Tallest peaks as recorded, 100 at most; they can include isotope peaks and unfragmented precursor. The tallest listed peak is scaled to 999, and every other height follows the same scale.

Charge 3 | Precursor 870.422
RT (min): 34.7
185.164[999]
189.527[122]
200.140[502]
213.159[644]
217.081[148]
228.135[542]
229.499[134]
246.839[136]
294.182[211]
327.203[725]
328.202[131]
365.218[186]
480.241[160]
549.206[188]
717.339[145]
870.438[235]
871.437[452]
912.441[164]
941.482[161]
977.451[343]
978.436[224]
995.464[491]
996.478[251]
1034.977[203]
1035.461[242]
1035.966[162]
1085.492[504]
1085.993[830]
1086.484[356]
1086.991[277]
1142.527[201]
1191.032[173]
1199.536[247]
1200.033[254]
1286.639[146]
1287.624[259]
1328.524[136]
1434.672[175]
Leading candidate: VLNITDMNSTSFYKGETVEDAFK - 99%
Monoisotopic mass: 2608.2367 Da
Cleavages seen: 11 of 22
Peaks accounted for: a2 (185.164), internal LN-CO (200.140), b2 (213.159), internal TD (217.081), internal LN (228.135), y2 (294.182), b3 (327.203), y3 (365.218), y4 (480.241), y12++ (717.339), y17++ (977.451), y9-NH3 (978.436), y9 (995.464), y18++ (1034.977), y19++ (1085.492), y19++ isotope (1085.993), y11 (1286.639)

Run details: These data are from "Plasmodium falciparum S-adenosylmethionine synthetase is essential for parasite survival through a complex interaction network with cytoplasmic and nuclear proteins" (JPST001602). Recorded for this sample: organism: Plasmodium falciparum; strain: NF54; extract: streptavidin pull-down of biotinylated proteins; method: nanoLC-MS/MS Orbitrap Exploris 480 DDA positive mode. Proteolysis was carried out with trypsin. The technique used to fragment the peptides was HCD.